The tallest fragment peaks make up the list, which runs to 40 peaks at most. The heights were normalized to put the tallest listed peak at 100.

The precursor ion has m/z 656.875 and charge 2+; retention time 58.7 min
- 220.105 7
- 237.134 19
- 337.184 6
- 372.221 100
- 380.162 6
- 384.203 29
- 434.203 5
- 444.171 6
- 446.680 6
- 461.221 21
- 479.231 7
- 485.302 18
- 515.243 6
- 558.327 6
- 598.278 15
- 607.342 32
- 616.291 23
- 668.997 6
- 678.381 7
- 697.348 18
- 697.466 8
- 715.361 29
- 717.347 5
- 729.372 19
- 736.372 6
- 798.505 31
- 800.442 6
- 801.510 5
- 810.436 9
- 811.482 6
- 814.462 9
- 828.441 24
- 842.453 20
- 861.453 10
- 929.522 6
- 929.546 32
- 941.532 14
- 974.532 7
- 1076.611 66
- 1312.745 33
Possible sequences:
1. VHFMTVLLPQK | confident
Mods: none
Theoretical neutral mass: 1311.7373 Da
Explained intensity: 76%
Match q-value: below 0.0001
Labelled peaks:
237.134,b2
372.221,y3
380.162,internal FMT
384.203,b3
479.231,internal FMTV
485.302,y4
515.243,b4
598.278,b5-H2O
607.342,y10(2+)
616.291,b5
697.348,b6-H2O
697.466,y6
715.361,b6
798.505,y7
800.442,a7
810.436,b7-H2O
828.441,b7
929.546,y8
941.532,b8
1076.611,y9
1312.745,precursor

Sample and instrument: The digestion used trypsin. The peptides were measured on timsTOF Pro.